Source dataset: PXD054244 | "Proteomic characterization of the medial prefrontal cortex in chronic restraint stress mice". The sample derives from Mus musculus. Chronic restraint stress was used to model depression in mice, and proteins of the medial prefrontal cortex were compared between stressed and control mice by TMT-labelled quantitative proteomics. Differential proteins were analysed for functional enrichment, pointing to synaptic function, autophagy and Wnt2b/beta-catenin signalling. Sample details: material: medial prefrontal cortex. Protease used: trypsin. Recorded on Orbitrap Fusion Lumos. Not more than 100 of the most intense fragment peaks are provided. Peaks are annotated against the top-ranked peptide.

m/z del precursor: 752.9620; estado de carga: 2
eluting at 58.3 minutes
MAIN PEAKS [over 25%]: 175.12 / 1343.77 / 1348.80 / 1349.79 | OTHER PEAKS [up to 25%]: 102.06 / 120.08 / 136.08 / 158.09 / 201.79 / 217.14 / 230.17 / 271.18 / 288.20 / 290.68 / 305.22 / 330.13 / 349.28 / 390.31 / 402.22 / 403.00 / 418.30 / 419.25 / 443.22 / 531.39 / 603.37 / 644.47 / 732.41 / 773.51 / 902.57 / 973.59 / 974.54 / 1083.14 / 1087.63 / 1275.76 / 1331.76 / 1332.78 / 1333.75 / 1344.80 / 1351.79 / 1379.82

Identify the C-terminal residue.
Arginine [R].

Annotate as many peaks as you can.
175.12: y1
603.37: y5
418.30: b1
732.41: y6
973.59: b6
531.39: b2
974.54: y8
1087.63: y9
644.47: b3
773.51: b4
305.22: tag ion
902.57: b5
102.06: immonium E
330.13: internal EEA
390.31: a1
402.22: y3-NH3
271.18: y2-NH3
288.20: y2
443.22: internal LEEA
158.09: y1-NH3
419.25: y3

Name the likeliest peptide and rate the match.
(tmtpro)-LLLEEAIMLR
Confidence: 0.99

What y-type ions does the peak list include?
y1, y2, y3, y5, y6, y8 and y9.